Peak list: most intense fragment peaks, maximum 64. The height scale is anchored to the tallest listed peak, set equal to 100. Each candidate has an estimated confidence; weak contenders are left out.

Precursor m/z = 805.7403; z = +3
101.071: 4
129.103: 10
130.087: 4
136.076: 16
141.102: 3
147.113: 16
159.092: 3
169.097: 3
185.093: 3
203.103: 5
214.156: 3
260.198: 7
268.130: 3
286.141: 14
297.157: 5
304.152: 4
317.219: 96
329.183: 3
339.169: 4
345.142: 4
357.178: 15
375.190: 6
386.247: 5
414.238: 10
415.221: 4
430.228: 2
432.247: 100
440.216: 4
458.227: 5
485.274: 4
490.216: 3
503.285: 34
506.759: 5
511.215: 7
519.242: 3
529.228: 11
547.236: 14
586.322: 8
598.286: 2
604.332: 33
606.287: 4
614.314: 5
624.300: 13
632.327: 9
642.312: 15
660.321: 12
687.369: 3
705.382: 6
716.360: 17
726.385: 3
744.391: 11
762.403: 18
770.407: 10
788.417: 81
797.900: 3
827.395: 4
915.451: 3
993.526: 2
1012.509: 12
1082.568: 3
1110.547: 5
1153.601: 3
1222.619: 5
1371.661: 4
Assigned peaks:
  147.11 y1+ +K
  716.36 y6+
  915.45 y8+ +AQ
  458.23 y8++
  1012.51 y9+ +P
  506.76 y9++
  1082.57 b10+
  1153.60 b11+ +A
  129.10 y1-H2O+
  130.09 y1-NH3+
  827.40 y7-NH3+
  993.53 b9-H2O+
  1222.62 b12-H2O+
  101.07 immonium Q
  136.08 immonium Y
  159.09 immonium W
Hits:
* SSWTLLHSVAASYPAQPTDQQK - 0.90
Modified residues: none; Calculated monoisotopic mass: 2414.1866 Da; Error: +5.1 ppm; Matched intensity: 15%; Bond coverage: 6 of 21; Protein's organism: Saccharomyces cerevisiae; Measured neutral mass: 2414.199 Da

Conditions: Species sampled: Saccharomyces cerevisiae. The sample: material: mitochondria; genotype: wild type; method: Orbitrap Exploris 480, DDA positive mode. Cleavage enzyme: trypsin. Fragmented using HCD.